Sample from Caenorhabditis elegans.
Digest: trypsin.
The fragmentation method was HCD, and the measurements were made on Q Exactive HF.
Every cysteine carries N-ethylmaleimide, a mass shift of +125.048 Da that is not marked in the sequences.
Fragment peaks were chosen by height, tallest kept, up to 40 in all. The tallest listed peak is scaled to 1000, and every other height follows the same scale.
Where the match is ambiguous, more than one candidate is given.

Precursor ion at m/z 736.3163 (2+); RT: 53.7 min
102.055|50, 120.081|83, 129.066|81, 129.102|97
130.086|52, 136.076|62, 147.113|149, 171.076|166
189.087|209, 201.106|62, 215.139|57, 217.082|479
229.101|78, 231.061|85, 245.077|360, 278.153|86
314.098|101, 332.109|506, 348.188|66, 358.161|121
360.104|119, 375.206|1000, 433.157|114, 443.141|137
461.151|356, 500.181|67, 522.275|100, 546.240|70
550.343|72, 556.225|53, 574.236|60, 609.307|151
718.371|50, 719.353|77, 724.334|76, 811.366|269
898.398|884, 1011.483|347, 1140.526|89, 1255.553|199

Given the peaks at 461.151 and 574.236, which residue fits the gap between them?
Delta = 113.085; match: leucine or isoleucine (L/I) (residue mass 113.084).

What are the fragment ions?
immonium E 102.06, immonium F 120.08, y1-H2O+ 129.10, y1-NH3+ 130.09, y1+ 147.11, a2+ 189.09, internal PM-CO 201.11, b2+ 217.08, internal PM 229.10, internal DD 231.06, internal DE 245.08, y2+ 278.15, b3-H2O+ 314.10, b3+ 332.11, internal DEL 358.16, internal DDE 360.10, y3+ 375.21, a4+ 433.16, b4-H2O+ 443.14, b4+ 461.15, y4+ 522.28, a5+ 546.24, b5-H2O+ 556.23, b5+ 574.24, y5+ 609.31, y6+ 724.33, y7+ 811.37, y8+ 898.40, y9+ 1011.48, y10+ 1140.53, y11+ 1255.55

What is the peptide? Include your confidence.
{"TDDELSSDSFPMK": 0.99}

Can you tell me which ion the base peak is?
The peak at m/z 375.206 belongs to y3+, i.e. the last 3 residues (PMK), charge 1+.

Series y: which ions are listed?
y1, y2, y3, y4, y5, y6, y7, y8, y9, y10 and y11.

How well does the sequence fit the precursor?
Error -0.3 ppm vs. calculated m/z 736.3165.